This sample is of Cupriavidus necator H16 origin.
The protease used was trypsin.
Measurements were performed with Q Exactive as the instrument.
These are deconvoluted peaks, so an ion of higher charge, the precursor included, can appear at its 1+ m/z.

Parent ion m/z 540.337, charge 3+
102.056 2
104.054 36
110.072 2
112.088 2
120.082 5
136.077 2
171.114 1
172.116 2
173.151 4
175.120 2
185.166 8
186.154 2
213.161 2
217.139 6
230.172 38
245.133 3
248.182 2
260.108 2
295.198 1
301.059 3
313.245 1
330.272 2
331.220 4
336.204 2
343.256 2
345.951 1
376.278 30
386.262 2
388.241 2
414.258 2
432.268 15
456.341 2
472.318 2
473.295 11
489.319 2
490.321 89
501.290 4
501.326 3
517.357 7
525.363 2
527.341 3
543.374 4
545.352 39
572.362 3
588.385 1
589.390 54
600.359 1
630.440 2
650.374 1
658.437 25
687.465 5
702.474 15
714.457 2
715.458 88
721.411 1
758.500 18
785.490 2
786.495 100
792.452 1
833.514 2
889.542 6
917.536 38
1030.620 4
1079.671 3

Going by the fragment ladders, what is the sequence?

The precursor has m/z 540.337 and charge 3+, which gives a neutral mass of 1617.989 Da.

y ladder, read from the C-terminal end, beginning with water plus a proton (19.018):
y1 376.278: +357.260 = K(+229.16)
y2 490.321: +114.043 = N
y3 589.390: +99.069 = V
y4 702.474: +113.084 = L/I
y5 833.514: +131.040 = M
From the last y ion to the intact peptide (MH+): 785.48 = a gap (residues unknown)

Reading the b ions from the N-terminus, with a proton (1.007) as the start:
b1 331.220: +330.213 = T with the terminal +229.16
b2 432.268: +101.048 = T
b3 545.352: +113.084 = L/I
b4 658.437: +113.085 = L/I
b5 715.458: +57.021 = G
b6 786.495: +71.037 = A
b7 917.536: +131.041 = M
b8 1030.620: +113.084 = L/I
From the last b ion to the whole peptide (MH+ - H2O): 570.37 = a gap (residues unknown)

Match: (tmt)-TTLIGAMLVNK(tmt), calculated mass 1617.989 Da. The steps do not tell L from I, so the letters chosen there are not shown by the ladders.

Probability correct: 0.99
Peak labels: 376.278 -> y(1), 490.321 -> y(2), 589.390 -> y(3), 295.198 -> y(3)++, 702.474 -> y(4), 833.514 -> y(5), 331.220 -> b(1), 432.268 -> b(2), 545.352 -> b(3), 658.437 -> b(4), 715.458 -> b(5), 786.495 -> b(6), 917.536 -> b(7), 1030.620 -> b(8), 473.295 -> y(2)-NH3, 572.362 -> y(3)-NH3, 414.258 -> b(2)-H2O, 527.341 -> b(3)-H2O, 517.357 -> a(3), 630.440 -> a(4), 687.465 -> a(5), 758.500 -> a(6), 889.542 -> a(7), 171.114 -> internal IG, 185.166 -> internal LV-CO, 213.161 -> internal LV, 217.139 -> internal ML-CO, 245.133 -> internal ML, 260.108 -> internal GAM, 104.054 -> imm(M), 230.172 -> tag ion